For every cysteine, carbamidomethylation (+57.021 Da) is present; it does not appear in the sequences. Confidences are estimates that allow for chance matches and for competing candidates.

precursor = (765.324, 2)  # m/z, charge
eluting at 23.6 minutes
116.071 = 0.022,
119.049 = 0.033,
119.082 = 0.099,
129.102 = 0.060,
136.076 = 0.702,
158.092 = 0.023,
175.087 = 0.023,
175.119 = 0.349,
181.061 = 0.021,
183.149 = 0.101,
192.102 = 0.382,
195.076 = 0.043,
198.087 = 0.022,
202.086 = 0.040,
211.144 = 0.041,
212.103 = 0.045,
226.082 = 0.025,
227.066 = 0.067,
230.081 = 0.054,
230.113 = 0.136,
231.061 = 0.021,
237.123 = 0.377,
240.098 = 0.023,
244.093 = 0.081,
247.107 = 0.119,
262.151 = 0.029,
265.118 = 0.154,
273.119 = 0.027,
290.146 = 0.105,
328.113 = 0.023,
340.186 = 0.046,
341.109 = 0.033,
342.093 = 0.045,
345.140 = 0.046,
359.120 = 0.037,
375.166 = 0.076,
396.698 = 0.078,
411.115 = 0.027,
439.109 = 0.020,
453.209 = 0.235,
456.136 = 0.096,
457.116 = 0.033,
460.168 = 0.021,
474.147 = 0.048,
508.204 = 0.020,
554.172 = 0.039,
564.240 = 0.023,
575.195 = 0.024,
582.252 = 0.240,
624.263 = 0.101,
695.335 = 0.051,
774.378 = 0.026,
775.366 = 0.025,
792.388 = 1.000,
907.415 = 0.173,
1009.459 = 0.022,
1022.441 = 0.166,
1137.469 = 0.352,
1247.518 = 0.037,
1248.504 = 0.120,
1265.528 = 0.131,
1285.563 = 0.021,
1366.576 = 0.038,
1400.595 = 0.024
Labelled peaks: {"y1": 175.119, "y2": 290.146, "y3": 453.209, "y4": 582.252, "y5": 695.335, "y6": 792.388, "y6++": 396.698, "y7": 907.415, "y8": 1022.441, "y9": 1137.469, "y10": 1265.528, "y11": 1366.576, "b2": 265.118, "b4": 508.204, "y1-NH3": 158.092, "y2-NH3": 273.119, "y4-H2O": 564.240, "y6-H2O": 774.378, "y6-NH3": 775.366, "y10-H2O": 1247.518, "y10-NH3": 1248.504, "y10-H2O++": 624.263, "b2-H2O": 247.107, "b3-H2O": 375.166, "a2": 237.123, "internal-PI-CO": 183.149, "internal-PI": 211.144, "internal-TQ-H2O": 212.103, "internal-TQ": 230.113, "internal-DD": 231.061, "internal-QD": 244.093, "internal-DDP": 328.113, "internal-PIE": 340.186, "internal-TQD": 345.140, "internal-QDD": 359.120, "internal-TQDD": 460.168, "internal-QDDD": 474.147, "immonium Y": 136.076}
Plausible peptides:
* YTQDDDPIEYDR (99%)
Modified residues: none
Calculated monoisotopic mass: 1528.6318 Da
Cleavages seen: 11 of 11
Protein's organism: Acetivibrio thermocellus
Order not fixed by the main ion series: none

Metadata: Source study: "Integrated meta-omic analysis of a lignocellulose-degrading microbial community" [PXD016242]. Recorded for this sample: organism: SEM1b microbial consortium (Ruminiclostridium thermocellum, Coprothermobacter proteolyticus, Methanothermobacter thermautotrophicus and others); material: cells from culture; medium: spruce cellulose medium; time: 23 h. Proteins were digested with trypsin. Measured on Q Exactive (HCD).